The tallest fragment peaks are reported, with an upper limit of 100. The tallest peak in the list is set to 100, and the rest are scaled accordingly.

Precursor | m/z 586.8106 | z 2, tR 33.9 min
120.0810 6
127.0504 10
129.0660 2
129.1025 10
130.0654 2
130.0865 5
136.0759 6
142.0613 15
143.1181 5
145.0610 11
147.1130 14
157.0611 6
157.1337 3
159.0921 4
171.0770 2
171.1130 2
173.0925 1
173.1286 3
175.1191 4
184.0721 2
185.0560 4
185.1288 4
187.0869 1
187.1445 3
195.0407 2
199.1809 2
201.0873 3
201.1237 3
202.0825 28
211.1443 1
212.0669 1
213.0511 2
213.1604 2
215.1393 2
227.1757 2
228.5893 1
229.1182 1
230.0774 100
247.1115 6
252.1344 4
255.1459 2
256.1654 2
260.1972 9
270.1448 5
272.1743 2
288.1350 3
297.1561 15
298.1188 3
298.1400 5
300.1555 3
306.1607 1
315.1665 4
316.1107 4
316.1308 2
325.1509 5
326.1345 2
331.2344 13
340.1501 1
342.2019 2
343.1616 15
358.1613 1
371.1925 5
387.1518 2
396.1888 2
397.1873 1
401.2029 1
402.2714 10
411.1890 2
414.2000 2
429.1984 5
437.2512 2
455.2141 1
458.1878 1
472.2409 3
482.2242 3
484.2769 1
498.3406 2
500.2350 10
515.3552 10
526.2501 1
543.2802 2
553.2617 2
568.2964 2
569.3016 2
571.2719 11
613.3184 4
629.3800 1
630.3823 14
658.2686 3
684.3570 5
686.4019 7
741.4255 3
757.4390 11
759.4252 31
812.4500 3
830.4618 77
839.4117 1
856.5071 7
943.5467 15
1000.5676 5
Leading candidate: [Carbamidomethyl]-DGLAEDLAALK
Confidence: 0.70
Next best: D[Carbamidomethyl]GLAEDLAALK [0.15]
These differ only in where the modification sits.
Taxon: Homo sapiens
Annotation, assuming the first:
  129.1025 y1-18
  130.0865 y1-17
  143.1181 int. GL-28
  145.0610 a1
  147.1130 y1
  157.1337 int. LA-28
  171.1130 int. GL
  173.0925 int. AE-28
  185.1288 int. LA
  201.0873 int. AE
  201.1237 int. DL-28
  202.0825 a2
  212.0669 b2-18
  229.1182 int. DL
  230.0774 b2
  256.1654 int. LAA
  260.1972 y2
  300.1555 int. DLA
  315.1665 a3
  325.1509 b3-18
  331.2344 y3
  340.1501 int. EDL-18
  343.1616 b3
  358.1613 int. EDL
  371.1925 int. GLAE
  396.1888 b4-18
  402.2714 y4
  414.2000 b4
  429.1984 int. LAED
  515.3552 y5
  630.3823 y6
  658.2686 b6
  759.4252 y7
  812.4500 y8-18
  830.4618 y8
  943.5467 y9
  1000.5676 y10

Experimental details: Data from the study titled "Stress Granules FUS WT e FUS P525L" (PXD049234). The sample analysed here came from Homo sapiens. The study characterises the protein content of stress granules in a neural human cell model carrying wild-type FUS or the ALS-linked FUS P525L mutant. Stress granules induced by arsenite were immunoprecipitated through GFP-tagged G3BP1, with beads-only controls, in triplicate. Protein cleavage by trypsin. Note that the data were acquired on Orbitrap Exploris 480 with HCD fragmentation.